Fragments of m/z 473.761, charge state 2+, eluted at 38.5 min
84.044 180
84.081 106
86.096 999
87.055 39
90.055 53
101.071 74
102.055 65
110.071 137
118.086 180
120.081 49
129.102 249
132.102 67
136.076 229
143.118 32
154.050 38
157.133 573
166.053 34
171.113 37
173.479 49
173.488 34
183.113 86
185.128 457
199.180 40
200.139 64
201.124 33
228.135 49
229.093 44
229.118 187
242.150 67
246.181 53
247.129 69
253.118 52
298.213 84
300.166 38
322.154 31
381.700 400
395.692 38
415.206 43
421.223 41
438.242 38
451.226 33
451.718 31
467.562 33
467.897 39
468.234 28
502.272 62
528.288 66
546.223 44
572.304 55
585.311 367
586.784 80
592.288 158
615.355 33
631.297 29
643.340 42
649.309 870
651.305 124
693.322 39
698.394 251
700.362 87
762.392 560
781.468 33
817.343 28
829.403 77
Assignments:
- 166.053: y(1)
- 322.154: y(2)
- 421.223: y(3)
- 592.288: y(5)
- 649.309: y(6)
- 762.392: y(7)
- 381.700: y(7)++
- 438.242: y(8)++
- 185.128: b(2)
- 298.213: b(3)
- 781.468: b(8)
- 102.055: y(1)-CH4SO
- 528.288: y(5)-CH4SO
- 585.311: y(6)-CH4SO
- 698.394: y(7)-CH4SO
- 157.133: a(2)
- 143.118: int LG-CO
- 171.113: int LG
- 228.135: int LGG
- 229.093: int GGN
- 86.096: imm. L/I
- 87.055: imm. N
Suggested sequence: ALLGGNVRM[Oxidation] (near certain, 99%)
Modified residues: oxidation on M9; Formula: C39H71N13O12S; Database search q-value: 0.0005; From protein: Long-chain-fatty-acid--CoA ligase 4 (ACSL4, O60488); Protein positions: 430-438; Organism: Homo sapiens; Measured neutral mass: 945.507 Da

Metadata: The sample under study is from Homo sapiens. Sample details: run type: fraction series; strain: SK-N-MC expressing HLA-A*02:01; material: cells; health: Ewing sarcoma; treatment: interferon gamma; dose: 100 IU/mL; time: 24 h; extract: HLA class I peptides (bb7.2 immunoprecipitation); fraction: 10. Undigested sample; no protease applied. Fragmentation was carried out by HCD, with Orbitrap Fusion as the instrument.